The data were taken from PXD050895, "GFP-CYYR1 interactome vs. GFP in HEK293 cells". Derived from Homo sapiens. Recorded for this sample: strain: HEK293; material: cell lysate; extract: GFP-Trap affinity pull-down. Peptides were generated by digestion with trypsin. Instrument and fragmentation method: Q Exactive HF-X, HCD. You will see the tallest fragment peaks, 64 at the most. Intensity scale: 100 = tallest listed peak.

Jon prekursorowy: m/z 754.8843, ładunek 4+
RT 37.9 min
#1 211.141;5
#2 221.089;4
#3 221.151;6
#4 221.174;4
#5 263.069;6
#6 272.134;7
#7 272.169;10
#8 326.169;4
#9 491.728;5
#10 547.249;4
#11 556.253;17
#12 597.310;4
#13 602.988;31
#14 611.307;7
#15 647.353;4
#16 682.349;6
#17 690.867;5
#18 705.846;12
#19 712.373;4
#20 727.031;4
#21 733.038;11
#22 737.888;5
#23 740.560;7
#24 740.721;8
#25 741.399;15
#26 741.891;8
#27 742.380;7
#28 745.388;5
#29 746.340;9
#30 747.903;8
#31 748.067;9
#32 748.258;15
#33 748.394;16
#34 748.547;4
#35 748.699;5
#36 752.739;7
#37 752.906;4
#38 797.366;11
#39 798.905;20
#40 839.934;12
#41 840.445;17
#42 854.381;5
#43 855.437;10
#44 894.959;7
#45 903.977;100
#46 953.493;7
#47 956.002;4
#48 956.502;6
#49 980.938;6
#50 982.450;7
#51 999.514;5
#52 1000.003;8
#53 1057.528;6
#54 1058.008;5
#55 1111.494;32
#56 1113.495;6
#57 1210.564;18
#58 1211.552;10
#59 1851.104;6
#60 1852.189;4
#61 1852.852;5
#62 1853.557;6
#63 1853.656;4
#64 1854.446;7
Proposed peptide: DRPLEADGQEVPLDTSGSQARPHLSGRK
Confidence: very likely
Could also be: none close
Molecular formula: C125H206N42O45; Calculated mass: 3015.5122 Da; Precursor error: -1.4 ppm; Explained intensity: 55%; Backbone bonds with an ion: 13 of 27; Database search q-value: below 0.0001; Protein's organism: Homo sapiens; Measured neutral mass: 3015.508 Da; Order not fixed by the main ion series: D1-R2, P3-E5, G17-K28
Explained peaks:
mz,ion
647.353,y12^2+
690.867,y13^2+
741.399,y14^2+
798.905,y15^2+
855.437,y16^2+
903.977,y17^2+
602.988,y17^3+
953.493,y18^2+
740.721,y21^3+
272.134,b2
611.307,b5
682.349,b6
797.366,b7
854.381,b8
982.450,b9
491.728,b9^2+
1111.494,b10
556.253,b10^2+
1210.564,b11
272.169,y5-NH3^2+
894.959,y17-H2O^2+
547.249,b10-H2O^2+
211.141,PL internal
326.169,EVP internal